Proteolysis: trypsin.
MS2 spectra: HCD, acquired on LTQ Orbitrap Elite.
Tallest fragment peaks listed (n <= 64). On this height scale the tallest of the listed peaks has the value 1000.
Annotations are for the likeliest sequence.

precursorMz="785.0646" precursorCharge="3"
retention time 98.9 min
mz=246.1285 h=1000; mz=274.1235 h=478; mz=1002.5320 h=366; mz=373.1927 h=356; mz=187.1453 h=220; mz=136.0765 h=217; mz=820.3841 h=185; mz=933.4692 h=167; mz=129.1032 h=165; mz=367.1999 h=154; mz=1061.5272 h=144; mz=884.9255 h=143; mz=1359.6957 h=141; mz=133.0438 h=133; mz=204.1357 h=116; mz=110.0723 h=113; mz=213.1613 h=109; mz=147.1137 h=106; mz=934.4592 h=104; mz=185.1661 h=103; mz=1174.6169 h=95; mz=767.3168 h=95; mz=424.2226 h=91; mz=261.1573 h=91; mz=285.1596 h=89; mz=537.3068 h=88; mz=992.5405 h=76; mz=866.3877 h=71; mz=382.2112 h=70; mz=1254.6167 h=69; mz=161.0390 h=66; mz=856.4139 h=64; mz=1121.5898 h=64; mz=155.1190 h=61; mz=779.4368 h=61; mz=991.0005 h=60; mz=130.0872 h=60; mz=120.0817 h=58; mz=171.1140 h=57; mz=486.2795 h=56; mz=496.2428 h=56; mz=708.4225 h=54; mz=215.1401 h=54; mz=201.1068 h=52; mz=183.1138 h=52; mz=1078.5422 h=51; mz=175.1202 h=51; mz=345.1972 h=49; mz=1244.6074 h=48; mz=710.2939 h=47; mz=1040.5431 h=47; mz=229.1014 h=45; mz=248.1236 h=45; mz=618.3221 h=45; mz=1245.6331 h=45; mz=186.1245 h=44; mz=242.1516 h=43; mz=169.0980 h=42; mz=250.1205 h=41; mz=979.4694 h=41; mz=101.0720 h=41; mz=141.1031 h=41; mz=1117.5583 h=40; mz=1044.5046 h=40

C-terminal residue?
Lysine, K.

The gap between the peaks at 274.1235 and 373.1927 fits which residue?
The spacing comes out at 99.0692. That corresponds to valine (V), residue mass 99.0684.

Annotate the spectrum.
147.1137 y(1)
204.1357 y(2)
367.1999 y(3)
496.2428 y(4)
1002.5320 y(9)
1117.5583 y(10)
1254.6167 y(11)
856.4139 y(15)^2+
884.9255 y(16)^2+
934.4592 y(17)^2+
991.0005 y(18)^2+
1040.5431 y(19)^2+
274.1235 b(2)
373.1927 b(3)
486.2795 b(4)
129.1032 y(1)-18
130.0872 y(1)-17
186.1245 y(2)-18
133.0438 a(1)
246.1285 a(2)
345.1972 a(3)
185.1661 IV-28 internal
213.1613 IV internal
710.2939 PC(+57.02)SIHD internal
101.0720 immonium Q
110.0723 immonium H
136.0765 immonium Y

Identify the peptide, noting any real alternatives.
C(+57.02)IVIVGPC(+57.02)SIHDPPQALEYGK (high)
Further peaks fit a co-eluting peptide: LGNYENVEILYNK (2+), giving b(2) 171.1140, y(2) 261.1573, b(3) 285.1596, y(3) 424.2226, y(4) 537.3068, y(6) 779.4368, y(8) 992.5405, y(9) 1121.5898